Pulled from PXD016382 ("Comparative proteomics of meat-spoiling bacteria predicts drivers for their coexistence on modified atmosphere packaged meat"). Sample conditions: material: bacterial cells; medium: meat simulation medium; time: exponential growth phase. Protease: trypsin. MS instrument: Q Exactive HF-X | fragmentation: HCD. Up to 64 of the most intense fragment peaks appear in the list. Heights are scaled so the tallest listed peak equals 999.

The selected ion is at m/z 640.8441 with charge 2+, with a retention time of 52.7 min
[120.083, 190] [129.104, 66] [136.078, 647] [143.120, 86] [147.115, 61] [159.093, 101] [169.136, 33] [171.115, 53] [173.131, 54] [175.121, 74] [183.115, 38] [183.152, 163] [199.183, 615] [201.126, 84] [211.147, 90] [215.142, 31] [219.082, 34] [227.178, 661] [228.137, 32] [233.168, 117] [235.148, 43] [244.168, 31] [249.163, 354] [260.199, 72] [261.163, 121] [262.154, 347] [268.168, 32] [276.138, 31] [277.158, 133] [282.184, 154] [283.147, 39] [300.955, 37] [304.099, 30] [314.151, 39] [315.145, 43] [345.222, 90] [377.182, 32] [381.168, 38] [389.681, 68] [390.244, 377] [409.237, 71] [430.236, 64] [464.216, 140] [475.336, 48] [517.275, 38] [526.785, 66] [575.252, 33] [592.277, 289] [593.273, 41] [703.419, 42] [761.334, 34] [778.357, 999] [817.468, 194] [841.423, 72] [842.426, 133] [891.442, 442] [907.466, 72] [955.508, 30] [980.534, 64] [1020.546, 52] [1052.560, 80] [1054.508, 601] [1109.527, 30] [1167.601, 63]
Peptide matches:
  LLYIWQSDSR | 99%
Monoisotopic mass: 1279.6561 Da
Matched intensity: 69%
Cleavages seen: 9 of 9
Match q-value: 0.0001
Observed mass: 1279.674 Da
Fragment ions:
imm Y	136.078
imm W	159.093
y1	175.121
a2	199.183
b2	227.178
int LY-CO	249.163
y2	262.154
int LY	277.158
y3	377.182
y6-NH3^2	381.168
y6^2	389.681
b3	390.244
y4	464.216
y5-NH3	575.252
y5	592.277
y6-NH3	761.334
y6	778.357
b6	817.468
y7	891.442
y8	1054.508
y9	1167.601